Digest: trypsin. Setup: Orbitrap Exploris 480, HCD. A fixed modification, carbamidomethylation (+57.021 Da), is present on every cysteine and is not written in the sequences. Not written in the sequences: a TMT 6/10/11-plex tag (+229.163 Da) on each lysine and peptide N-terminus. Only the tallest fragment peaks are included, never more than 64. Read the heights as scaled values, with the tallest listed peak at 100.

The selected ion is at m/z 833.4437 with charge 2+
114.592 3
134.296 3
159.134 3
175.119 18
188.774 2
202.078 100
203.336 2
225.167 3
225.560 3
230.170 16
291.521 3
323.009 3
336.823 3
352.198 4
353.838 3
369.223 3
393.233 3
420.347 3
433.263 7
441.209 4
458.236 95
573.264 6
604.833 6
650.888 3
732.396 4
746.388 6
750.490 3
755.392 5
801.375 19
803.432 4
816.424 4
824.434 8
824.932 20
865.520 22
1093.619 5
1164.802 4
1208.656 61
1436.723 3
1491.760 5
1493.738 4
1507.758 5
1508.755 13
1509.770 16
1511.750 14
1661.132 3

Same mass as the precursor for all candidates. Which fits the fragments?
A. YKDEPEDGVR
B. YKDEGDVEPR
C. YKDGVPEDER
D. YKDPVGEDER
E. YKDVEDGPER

Choose E, YKDVEDGPER. The b and y ions that match come to 7 for A, 7 for B, 7 for C, 7 for D and 12 for E.

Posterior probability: 98%
Peak assignments: y4 = 458.236, b6 = 1208.656, b3 = 865.520, precursor-NH3++ = 824.932, y7 = 801.375, y1 = 175.119, whole tag = 230.170, precursor-H2O++ = 824.434, b9++ = 746.388, y5 = 573.264, b6++ = 604.833, b5 = 1093.619, b9 = 1491.760, y4-NH3 = 441.209, b1 = 393.233, b2 = 750.490